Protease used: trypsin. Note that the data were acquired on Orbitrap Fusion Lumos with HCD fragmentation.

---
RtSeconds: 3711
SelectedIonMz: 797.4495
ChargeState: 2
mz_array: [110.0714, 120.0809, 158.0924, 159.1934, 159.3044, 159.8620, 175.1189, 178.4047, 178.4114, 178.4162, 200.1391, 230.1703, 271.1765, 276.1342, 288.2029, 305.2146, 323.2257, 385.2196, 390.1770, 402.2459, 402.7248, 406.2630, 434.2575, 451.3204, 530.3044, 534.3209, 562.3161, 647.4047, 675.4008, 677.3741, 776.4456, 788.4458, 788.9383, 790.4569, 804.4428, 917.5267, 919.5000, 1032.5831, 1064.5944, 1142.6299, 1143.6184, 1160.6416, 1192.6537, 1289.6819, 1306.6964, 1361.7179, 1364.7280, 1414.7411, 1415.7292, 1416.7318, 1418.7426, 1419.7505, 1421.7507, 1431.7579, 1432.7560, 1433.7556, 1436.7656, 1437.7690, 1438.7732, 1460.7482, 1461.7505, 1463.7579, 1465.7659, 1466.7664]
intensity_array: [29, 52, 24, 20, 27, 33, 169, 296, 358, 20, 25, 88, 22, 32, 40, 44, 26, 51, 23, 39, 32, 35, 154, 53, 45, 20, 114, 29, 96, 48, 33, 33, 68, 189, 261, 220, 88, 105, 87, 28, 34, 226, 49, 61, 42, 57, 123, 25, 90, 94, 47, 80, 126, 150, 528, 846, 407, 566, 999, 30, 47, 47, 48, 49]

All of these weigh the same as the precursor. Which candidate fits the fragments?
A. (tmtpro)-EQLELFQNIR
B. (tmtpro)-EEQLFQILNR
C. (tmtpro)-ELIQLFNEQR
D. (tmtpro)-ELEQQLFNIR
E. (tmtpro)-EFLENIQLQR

(tmtpro)-EQLELFQNIR, choice A. Count of matched b and y ions: 17 for A, 7 for B, 3 for C, 9 for D and 3 for E.

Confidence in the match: secure
Labelled peaks: {"imm. F": 120.0809, "y1-NH3": 158.0924, "y1": 175.1189, "y2-NH3": 271.1765, "y2": 288.2029, "tag ion": 305.2146, "y3-NH3": 385.2196, "FQN internal": 390.1770, "y3": 402.2459, "a1": 406.2630, "b1": 434.2575, "y4": 530.3044, "a2": 534.3209, "b2": 562.3161, "a3": 647.4047, "b3": 675.4008, "y5": 677.3741, "a4": 776.4456, "p-H2O++": 788.4458, "p-NH3++": 788.9383, "y6": 790.4569, "b4": 804.4428, "b5": 917.5267, "y7": 919.5000, "y8": 1032.5831, "b6": 1064.5944, "y9-H2O": 1142.6299, "y9-NH3": 1143.6184, "y9": 1160.6416, "b7": 1192.6537, "b8": 1306.6964}